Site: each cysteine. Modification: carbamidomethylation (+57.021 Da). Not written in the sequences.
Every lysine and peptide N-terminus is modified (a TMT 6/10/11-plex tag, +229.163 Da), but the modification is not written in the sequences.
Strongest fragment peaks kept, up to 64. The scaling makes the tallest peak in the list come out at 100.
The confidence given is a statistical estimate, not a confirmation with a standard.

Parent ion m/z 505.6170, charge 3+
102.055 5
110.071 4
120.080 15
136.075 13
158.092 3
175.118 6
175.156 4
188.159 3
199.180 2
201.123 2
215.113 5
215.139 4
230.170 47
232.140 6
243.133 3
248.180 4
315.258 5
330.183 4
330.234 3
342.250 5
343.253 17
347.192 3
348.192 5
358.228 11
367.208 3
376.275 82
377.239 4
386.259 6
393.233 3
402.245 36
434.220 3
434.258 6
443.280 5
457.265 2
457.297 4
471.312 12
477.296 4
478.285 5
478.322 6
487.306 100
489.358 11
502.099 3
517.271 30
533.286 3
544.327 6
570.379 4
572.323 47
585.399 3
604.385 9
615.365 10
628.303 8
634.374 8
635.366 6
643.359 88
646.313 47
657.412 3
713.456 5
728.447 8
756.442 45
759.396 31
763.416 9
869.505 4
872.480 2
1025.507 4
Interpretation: GVGEALLEDGLGR, almost certain, 99%
Modifications: only the fixed ones
Elemental formula: C62[13C]4H112N17[15N]O22
Calculated mass: 1513.8303 Da
Cleavages seen: 10 of 12
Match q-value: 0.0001
Protein match: Lysosomal alpha-mannosidase (MAN2B1, O46432)
Organism: Felis catus
Precursor neutral mass: 1513.829 Da
Peak annotations:
102.055 5 Imm-E
110.071 4 ?
120.080 15 ?
136.075 13 ?
158.092 3 y1-NH3
175.118 6 y1
175.156 4 ?
188.159 3 ?
199.180 2 ?
201.123 2 ?
215.113 5 y2-NH3
215.139 4 internal LE-CO
230.170 47 cleaved tag
232.140 6 y2
243.133 3 internal LE
248.180 4 ?
315.258 5 ?
330.183 4 ?
330.234 3 ?
342.250 5 ?
343.253 17 ?
347.192 3 ?
348.192 5 ?
358.228 11 ?
367.208 3 ?
376.275 82 ?
377.239 4 ?
386.259 6 b2
393.233 3 ?
402.245 36 y4
434.220 3 ?
434.258 6 ?
443.280 5 b3
457.265 2 ?
457.297 4 ?
471.312 12 ?
477.296 4 ?
478.285 5 ?
478.322 6 ?
487.306 100 ?
489.358 11 ?
502.099 3 ?
517.271 30 y5
533.286 3 ?
544.327 6 a4
570.379 4 ?
572.323 47 b4
585.399 3 ?
604.385 9 ?
615.365 10 a5
628.303 8 y6-H2O
634.374 8 ?
635.366 6 ?
643.359 88 b5
646.313 47 y6
657.412 3 ?
713.456 5 ?
728.447 8 a6
756.442 45 b6
759.396 31 y7
763.416 9 ?
869.505 4 ?
872.480 2 y8
1025.507 4 ?

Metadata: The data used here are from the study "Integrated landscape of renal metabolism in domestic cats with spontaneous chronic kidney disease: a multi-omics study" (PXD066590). The sample material stems from Felis catus. Recorded for this sample: material: kidney cortex. The protease here was trypsin. These spectra were measured on Orbitrap Fusion Lumos.